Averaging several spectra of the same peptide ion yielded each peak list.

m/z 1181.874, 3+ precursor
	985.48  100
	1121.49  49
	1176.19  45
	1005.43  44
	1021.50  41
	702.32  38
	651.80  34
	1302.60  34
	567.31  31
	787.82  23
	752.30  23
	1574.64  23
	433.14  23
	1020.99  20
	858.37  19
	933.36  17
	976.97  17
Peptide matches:
1. QSGC[Carbamidomethyl]PSTSGAGGDNNLAPLDLQTPTVFENNYYR, 0.90
Cleavages seen: 8 of 32 | Stretches of unproven order: Q1-C4, P5-A10, G11-L16, P18-Q22, P24-V26, E28-R33
Peaks accounted for: y16^2+ (985.48), precursor-NH3^3+ (1176.19), y7 (1005.43), y17^2+ isotope (1021.50), y11^2+ (702.32), y10^2+ (651.80), y10 (1302.60), int(PLDLQ) (567.31), b17 (1574.64), b4 (433.14), y17^2+ (1020.99), y6 (858.37), b10 (933.36), y16-NH3^2+ (976.97)

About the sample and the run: Biological source: Zea mays. The fragments were produced by CID.